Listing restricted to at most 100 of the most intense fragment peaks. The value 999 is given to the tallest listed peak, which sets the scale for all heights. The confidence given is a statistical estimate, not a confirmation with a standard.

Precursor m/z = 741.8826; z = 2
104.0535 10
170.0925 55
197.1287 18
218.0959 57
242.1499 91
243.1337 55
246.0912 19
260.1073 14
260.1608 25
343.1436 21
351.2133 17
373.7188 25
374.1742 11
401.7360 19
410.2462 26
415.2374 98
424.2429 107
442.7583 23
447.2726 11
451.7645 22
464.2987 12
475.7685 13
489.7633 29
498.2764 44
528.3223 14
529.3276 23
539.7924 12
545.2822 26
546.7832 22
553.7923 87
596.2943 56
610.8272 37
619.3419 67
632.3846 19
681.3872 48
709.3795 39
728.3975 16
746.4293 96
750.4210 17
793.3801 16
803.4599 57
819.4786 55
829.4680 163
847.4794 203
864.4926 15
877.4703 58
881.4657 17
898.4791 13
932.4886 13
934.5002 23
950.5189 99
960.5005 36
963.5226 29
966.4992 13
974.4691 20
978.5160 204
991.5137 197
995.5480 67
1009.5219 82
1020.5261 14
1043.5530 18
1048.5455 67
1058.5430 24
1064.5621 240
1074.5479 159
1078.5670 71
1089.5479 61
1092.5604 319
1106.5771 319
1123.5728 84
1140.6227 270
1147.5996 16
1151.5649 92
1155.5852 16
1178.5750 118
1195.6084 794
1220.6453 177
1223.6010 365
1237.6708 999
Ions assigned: {"y2": 260.16, "y10": 1140.62, "y11": 1237.67, "y11++": 619.34, "b2": 246.09, "b3": 343.14, "b5": 596.29, "b6": 709.38, "b8": 877.47, "b9": 991.51, "b10": 1092.56, "b10++": 546.78, "b11": 1223.60, "y2-H2O": 242.15, "y2-NH3": 243.13, "y3-NH3": 374.17, "y11-NH3": 1220.65, "y11-NH3++": 610.83, "b10-H2O": 1074.55, "a2": 218.10, "a6": 681.39, "a9": 963.52, "a10": 1064.56, "a11": 1195.61, "int(MQ)": 260.11, "int(PPR)": 351.21, "int(PPRL)": 464.30, "int(PPRLPA)": 632.38, "M immonium": 104.05}
Candidate: NMPPRLPANTMQL
Match confidence: 99%
Molecular formula: C63H107N19O18S2
Monoisotopic mass: 1481.7483 Da
Precursor error: +1.6 ppm
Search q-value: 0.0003
Taxon: Mus musculus
Observed mass: 1481.751 Da

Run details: organism=Mus musculus. The proteins were cleaved with trypsin. Acquisition instrument: Q Exactive.